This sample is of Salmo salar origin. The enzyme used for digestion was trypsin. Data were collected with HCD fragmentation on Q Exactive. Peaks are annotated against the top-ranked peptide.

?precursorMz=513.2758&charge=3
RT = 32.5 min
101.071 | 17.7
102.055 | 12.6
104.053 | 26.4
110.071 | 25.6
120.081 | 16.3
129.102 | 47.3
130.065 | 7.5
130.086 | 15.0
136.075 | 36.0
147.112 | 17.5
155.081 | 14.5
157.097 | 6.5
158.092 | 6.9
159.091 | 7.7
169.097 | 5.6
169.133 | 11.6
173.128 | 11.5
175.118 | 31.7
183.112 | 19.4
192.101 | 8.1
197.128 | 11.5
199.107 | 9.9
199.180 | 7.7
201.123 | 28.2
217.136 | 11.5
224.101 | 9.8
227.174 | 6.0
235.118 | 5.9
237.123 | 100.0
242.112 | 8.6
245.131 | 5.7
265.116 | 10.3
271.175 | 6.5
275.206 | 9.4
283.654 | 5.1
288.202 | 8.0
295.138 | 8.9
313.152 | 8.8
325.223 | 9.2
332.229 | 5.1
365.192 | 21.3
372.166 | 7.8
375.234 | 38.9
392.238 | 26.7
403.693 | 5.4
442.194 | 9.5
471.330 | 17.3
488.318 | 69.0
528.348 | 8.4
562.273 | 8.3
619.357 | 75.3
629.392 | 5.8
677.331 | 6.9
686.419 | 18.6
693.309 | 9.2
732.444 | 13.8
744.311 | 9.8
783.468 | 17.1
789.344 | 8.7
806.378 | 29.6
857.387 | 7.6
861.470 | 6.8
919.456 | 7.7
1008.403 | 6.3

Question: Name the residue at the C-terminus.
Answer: Arginine, R.

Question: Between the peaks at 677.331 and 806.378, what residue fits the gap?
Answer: Gap 129.047: glutamate (E), residue mass 129.043.

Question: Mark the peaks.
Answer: 175.118 (y(1)), 288.202 (y(2)), 375.234 (y(3)), 488.318 (y(4)), 619.357 (y(5)), 732.444 (y(6)), 365.192 (b(3)), 677.331 (b(6)), 806.378 (b(7)), 403.693 (b(7) 2+), 919.456 (b(8)), 158.092 (y(1)-NH3), 271.175 (y(2)-NH3), 789.344 (b(7)-NH3), 295.138 (internal-PSQ-H2O), 313.152 (internal-PSQ), 442.194 (internal-PSQE), 101.071 (immonium Q), 102.055 (immonium E), 104.053 (immonium M), 110.071 (immonium H)

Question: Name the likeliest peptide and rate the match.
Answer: LNHPSQELMLSLR
Chance of being right: 99%

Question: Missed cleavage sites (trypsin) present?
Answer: No, none.

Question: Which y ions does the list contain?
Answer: y1, y2, y3, y4, y5 and y6.